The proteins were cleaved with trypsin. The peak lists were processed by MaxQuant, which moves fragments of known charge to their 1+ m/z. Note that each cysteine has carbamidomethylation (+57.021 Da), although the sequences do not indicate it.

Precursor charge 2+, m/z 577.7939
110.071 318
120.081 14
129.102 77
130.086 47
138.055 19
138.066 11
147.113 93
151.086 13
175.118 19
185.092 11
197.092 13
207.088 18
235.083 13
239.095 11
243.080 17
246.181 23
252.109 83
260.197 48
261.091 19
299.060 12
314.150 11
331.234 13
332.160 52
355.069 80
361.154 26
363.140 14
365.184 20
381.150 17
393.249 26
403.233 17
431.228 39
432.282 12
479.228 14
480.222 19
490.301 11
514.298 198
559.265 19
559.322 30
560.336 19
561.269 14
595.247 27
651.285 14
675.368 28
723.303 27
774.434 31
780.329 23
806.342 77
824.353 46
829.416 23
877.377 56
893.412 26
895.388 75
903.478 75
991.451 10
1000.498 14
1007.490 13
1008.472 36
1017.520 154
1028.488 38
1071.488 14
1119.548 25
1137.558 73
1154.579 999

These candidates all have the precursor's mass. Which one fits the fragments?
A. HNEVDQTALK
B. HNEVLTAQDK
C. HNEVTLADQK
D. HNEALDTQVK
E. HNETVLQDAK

A.

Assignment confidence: 99%
Interpreted peaks: 147.113 -> y(1), 260.197 -> y(2), 331.234 -> y(3), 432.282 -> y(4), 560.336 -> y(5), 675.368 -> y(6), 774.434 -> y(7), 903.478 -> y(8), 1017.520 -> y(9), 252.109 -> b(2), 381.150 -> b(3), 480.222 -> b(4), 595.247 -> b(5), 723.303 -> b(6), 824.353 -> b(7), 895.388 -> b(8), 1008.472 -> b(9), 129.102 -> y(1)-H2O, 130.086 -> y(1)-NH3, 1000.498 -> y(9)-NH3, 235.083 -> b(2)-NH3, 363.140 -> b(3)-H2O, 806.342 -> b(7)-H2O, 877.377 -> b(8)-H2O, 991.451 -> b(9)-NH3, 1154.579 -> precursor, 110.071 -> immonium H